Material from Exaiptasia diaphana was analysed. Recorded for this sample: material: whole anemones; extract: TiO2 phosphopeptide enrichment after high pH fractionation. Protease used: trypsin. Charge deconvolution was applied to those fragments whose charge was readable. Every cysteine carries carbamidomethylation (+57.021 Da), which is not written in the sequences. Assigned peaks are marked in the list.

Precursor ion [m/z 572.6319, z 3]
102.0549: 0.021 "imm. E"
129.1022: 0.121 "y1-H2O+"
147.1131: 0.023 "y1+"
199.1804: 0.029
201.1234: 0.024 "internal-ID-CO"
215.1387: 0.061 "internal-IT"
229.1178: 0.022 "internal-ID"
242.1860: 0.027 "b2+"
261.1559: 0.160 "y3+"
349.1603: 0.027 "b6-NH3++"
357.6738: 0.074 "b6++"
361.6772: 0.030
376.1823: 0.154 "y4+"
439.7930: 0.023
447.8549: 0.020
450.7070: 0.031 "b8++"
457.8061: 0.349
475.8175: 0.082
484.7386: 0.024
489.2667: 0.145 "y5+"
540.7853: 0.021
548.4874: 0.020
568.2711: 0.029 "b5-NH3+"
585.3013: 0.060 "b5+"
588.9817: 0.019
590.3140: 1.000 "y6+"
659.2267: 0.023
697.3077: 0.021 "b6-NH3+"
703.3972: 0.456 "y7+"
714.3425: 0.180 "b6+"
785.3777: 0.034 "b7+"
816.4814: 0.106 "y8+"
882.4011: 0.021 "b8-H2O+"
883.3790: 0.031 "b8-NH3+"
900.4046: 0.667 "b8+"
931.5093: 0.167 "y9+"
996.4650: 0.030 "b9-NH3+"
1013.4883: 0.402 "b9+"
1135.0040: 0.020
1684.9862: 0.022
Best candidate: KIDNNEADLITLDGGK (prob. 99%)
Modified residues: none | Formula: C72H122N20O28 | Monoisotopic mass: 1714.8737 Da | Error: +0.1 ppm | Backbone bonds with an ion: 11 of 15 | Protein: Transferrin-like domain-containing protein (A0A913YRB0) | Protein positions: 458-473 | Species: Exaiptasia diaphana | Measured neutral mass: 1714.874 Da | Order taken from the database: K1-I2, D3-N5